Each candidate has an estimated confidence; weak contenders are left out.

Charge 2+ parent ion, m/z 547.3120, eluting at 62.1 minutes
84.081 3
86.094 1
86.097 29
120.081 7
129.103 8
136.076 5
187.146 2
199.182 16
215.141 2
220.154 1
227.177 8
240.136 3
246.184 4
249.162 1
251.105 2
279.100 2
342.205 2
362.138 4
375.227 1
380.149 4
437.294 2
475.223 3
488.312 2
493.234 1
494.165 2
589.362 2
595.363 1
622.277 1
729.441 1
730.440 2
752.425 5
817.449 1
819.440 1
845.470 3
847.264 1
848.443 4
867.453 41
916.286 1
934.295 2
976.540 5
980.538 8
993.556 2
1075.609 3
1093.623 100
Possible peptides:
1. IIDYTLEKV (confidence 99%)
Theoretical neutral mass: 1092.6067 Da
Error: +2.5 ppm
Share of listed intensity explained: 84%
Bond coverage: 8 of 8
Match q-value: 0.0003
Protein: Zinc finger E-box-binding homeobox 2 (ZEB2, O60315)
Species: Homo sapiens
Observed mass: 1092.609 Da
Order not fixed by the main ion series: none
Ion assignments:
  246.184 y2
  375.227 y3
  488.312 y4
  589.362 y5
  752.425 y6
  867.453 y7
  980.538 y8
  227.177 b2
  342.205 b3
  848.443 b7
  976.540 b8
  199.182 a2
  1093.623 prec
  187.146 internal-TL-CO
  215.141 internal-TL
  251.105 internal-DY-CO
  279.100 internal-DY
  362.138 internal-DYT-H2O
  380.149 internal-DYT
  493.234 internal-IDYT
  84.081 imm K-NH3
  86.097 imm L/I
  136.076 imm Y

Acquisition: Organism: Homo sapiens. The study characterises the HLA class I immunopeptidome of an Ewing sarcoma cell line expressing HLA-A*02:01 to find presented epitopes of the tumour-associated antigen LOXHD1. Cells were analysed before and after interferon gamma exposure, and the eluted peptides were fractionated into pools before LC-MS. Enzyme: none (no digestion step). Measurements were performed with Orbitrap Fusion as the instrument.